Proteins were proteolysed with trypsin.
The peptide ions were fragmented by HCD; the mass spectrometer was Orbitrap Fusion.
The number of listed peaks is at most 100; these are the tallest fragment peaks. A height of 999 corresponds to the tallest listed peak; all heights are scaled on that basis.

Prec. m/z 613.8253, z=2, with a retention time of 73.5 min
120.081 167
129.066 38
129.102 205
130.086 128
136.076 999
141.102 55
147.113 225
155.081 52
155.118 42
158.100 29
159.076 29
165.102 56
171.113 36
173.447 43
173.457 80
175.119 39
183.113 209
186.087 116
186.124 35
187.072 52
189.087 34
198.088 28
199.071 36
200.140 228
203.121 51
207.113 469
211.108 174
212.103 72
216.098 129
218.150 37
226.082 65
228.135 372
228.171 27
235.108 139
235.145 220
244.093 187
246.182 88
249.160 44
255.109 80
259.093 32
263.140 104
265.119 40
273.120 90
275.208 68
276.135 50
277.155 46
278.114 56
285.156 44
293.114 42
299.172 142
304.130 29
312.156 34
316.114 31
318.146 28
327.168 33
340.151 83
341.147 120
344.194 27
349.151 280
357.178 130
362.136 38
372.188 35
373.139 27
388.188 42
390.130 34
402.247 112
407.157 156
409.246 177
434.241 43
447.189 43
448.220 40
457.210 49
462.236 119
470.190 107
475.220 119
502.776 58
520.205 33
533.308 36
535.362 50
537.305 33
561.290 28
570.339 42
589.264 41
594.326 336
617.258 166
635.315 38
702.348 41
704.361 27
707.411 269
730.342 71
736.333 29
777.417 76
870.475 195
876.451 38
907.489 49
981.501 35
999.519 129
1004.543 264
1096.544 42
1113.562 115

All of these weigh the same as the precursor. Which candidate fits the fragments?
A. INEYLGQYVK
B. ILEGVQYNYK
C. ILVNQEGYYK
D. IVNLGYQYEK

INEYLGQYVK, listed as A.

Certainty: 0.99
Matched peaks: 147.113 is y1, 246.182 is y2, 409.246 is y3, 537.305 is y4, 594.326 is y5, 707.411 is y6, 870.475 is y7, 999.519 is y8, 1113.562 is y9, 228.135 is b2, 357.178 is b3, 129.102 is y1-18, 130.086 is y1-17, 228.171 is y2-18, 981.501 is y8-18, 1096.544 is y9-17, 211.108 is b2-17, 340.151 is b3-17, 200.140 is a2, 299.172 is internal-LGQ, 407.157 is internal-NEY, 448.220 is internal-GQYV, 136.076 is Imm-Y
Looks chimeric with: AYNLGSQVPNEEFIKK, 3+, precursor 612.99. Ions: 235.108 is b2, 275.208 is y2, 349.151 is b3, 462.236 is b4, 535.362 is y4, 907.489 is y7, 1004.543 is y8